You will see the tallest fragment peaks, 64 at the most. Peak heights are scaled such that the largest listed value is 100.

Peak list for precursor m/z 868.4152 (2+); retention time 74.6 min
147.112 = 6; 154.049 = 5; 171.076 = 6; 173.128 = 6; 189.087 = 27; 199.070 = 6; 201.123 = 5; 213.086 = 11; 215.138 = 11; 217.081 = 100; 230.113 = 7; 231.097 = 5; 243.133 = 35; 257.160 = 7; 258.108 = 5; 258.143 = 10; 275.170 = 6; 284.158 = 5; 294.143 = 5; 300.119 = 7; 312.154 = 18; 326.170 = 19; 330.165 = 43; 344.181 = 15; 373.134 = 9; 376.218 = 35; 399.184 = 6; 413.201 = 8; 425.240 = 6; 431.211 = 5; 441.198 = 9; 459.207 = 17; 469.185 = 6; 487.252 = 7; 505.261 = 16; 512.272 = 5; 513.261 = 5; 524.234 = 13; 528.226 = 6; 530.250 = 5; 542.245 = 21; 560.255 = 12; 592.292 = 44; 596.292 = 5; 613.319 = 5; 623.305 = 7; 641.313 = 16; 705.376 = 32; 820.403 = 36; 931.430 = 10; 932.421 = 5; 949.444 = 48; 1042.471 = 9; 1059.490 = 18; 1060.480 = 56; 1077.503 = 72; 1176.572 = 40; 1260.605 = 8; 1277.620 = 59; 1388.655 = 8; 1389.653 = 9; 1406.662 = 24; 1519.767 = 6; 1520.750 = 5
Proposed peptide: SELETVQEDLSETQK
Confidence in the match: high, 99%
Mods: none
Formula: C71H118N18O32
Precursor error: -0.1 ppm
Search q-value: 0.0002
From protein: Golgin A3 (Golga3, D3ZLD5)
Position in protein: 1326-1340
Observed mass: 1734.816 Da
Peak labels: {"y1": 147.112, "internal TV-CO": 173.128, "a2": 189.087, "b2-H2O": 199.070, "internal TV": 201.123, "internal ET-H2O": 213.086, "internal EL-CO": 215.138, "b2": 217.081, "internal TQ": 230.113, "internal ET": 231.097, "internal EL": 243.133, "y2-H2O": 257.160, "internal QE": 258.108, "y2-NH3": 258.143, "y2": 275.170, "b3-H2O": 312.154, "internal LET-H2O": 326.170, "b3": 330.165, "internal LET": 344.181, "internal QED": 373.134, "y3": 376.218, "a4": 431.211, "b4-H2O": 441.198, "b4": 459.207, "y4-H2O": 487.252, "y4": 505.261, "y9-H2O++": 530.250, "b5-H2O": 542.245, "b5": 560.255, "y5": 592.292, "b6-H2O": 641.313, "y6": 705.376, "y7": 820.403, "y8-H2O": 931.430, "y8-NH3": 932.421, "y8": 949.444, "y9-H2O": 1059.490, "y9-NH3": 1060.480, "y9": 1077.503, "y10": 1176.572, "y11": 1277.620, "y12-H2O": 1388.655, "y12-H2O isotope": 1389.653, "y12": 1406.662}

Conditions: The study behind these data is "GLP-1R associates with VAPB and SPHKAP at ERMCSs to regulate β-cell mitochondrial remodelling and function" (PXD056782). The sample material stems from Rattus norvegicus. The sample: material: beta cell line (insulinoma cells); extract: anti-FLAG co-immunoprecipitate, on-bead tryptic digest. Peptides were produced with trypsin as the protease. The spectra come from Q Exactive, and fragmentation was by HCD.